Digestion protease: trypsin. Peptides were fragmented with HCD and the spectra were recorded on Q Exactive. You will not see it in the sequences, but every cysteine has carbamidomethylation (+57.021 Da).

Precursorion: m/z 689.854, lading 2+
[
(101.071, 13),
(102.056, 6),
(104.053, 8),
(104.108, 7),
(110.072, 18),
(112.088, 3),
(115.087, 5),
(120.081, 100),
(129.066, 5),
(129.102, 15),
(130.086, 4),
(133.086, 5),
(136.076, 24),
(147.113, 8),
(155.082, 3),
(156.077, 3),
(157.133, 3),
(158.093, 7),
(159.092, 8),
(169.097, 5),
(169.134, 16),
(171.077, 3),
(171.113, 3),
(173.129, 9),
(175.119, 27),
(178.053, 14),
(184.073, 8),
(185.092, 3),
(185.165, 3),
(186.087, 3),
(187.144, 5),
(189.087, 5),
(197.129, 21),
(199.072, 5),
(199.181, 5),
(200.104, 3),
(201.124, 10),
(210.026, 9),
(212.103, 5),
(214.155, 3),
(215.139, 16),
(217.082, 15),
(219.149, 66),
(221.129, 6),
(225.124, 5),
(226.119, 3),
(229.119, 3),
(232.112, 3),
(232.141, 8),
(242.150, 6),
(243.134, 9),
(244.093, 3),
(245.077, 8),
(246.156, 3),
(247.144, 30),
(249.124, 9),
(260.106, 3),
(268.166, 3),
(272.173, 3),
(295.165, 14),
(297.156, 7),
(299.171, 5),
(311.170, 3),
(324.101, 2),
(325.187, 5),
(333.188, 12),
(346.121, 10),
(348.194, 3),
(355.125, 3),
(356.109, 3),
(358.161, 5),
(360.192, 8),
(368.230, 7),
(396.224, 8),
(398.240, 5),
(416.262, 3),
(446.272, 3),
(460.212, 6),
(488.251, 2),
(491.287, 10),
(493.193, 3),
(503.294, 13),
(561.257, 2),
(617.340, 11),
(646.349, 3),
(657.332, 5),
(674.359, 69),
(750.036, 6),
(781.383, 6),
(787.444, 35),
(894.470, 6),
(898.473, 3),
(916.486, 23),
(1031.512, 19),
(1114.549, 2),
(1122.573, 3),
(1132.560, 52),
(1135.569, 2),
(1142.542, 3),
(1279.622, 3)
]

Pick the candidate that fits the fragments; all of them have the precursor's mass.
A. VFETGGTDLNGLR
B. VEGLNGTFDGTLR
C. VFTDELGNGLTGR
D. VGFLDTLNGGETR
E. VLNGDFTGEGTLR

Candidate C. Series b and y, matched ions: 4 for A, 4 for B, 14 for C, 2 for D and 3 for E.

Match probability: 0.99
Annotation: 120.081 imm. F, 674.359 y7, 219.149 a2, 1132.560 y11, 787.444 y8, 247.144 b2, 175.119 y1, 916.486 y9, 197.129 internal LT-H2O, 1031.512 y10, 215.139 internal LT, 217.082 internal TD, 503.294 y5, 333.188 y3, 617.340 y6, 249.124 internal FT, 243.134 internal EL, 232.141 y2, 245.077 internal DE, 158.093 y1-NH3, 102.056 imm. E, 221.129 internal FT-CO, 187.144 internal LT-CO, 657.332 y7-NH3, 199.072 internal TD-H2O, 225.124 internal EL-H2O, 189.087 internal TD-CO, 358.161 internal DEL, 1279.622 y12, 446.272 y4, 348.194 b3, 493.193 internal FTDE, 171.113 internal LG, 112.088 imm. R-NH3, 898.473 y9-H2O, 1114.549 y11-H2O